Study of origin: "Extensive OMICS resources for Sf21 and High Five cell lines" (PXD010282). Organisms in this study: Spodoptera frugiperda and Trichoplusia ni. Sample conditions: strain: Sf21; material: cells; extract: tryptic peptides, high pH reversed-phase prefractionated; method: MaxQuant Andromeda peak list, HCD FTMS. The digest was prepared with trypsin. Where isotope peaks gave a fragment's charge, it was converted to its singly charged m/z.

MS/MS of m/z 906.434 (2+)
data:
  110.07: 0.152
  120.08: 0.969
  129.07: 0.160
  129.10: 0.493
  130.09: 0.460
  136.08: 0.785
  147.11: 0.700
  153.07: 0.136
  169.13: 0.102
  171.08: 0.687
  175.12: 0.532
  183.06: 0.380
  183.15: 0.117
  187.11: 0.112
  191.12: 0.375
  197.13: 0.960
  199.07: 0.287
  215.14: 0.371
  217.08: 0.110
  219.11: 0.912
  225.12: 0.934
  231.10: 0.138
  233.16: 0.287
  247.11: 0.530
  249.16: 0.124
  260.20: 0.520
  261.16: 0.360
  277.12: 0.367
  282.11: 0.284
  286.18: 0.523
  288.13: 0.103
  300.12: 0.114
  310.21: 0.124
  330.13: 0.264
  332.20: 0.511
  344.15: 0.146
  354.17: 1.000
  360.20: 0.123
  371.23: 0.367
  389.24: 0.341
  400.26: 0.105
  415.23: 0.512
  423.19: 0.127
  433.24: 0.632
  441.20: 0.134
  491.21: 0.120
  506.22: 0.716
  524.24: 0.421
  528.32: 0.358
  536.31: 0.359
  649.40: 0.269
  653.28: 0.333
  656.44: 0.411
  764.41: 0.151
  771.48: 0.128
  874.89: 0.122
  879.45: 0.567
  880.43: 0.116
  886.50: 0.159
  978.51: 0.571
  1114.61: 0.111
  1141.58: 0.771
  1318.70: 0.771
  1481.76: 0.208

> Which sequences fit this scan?
[Gln->pyro-Glu]-QIESTEYVDDLFELK (confidence 99%)

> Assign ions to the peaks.
- 147.11: y1
- 260.20: y2
- 389.24: y3
- 536.31: y4
- 649.40: y5
- 764.41: y6
- 879.45: y7
- 978.51: y8
- 1141.58: y9
- 225.12: b2
- 354.17: b3
- 441.20: b4
- 129.10: y1-H2O
- 130.09: y1-NH3
- 371.23: y3-H2O
- 423.19: b4-H2O
- 524.24: b5-H2O
- 653.28: b6-H2O
- 197.13: a2
- 199.07: int. ES-H2O
- 217.08: int. ES
- 231.10: int. TE
- 233.16: int. LF-CO
- 261.16: int. LF
- 277.12: int. FE
- 330.13: int. VDD
- 344.15: int. DDL
- 491.21: int. DDLF
- 120.08: immonium F
- 136.08: immonium Y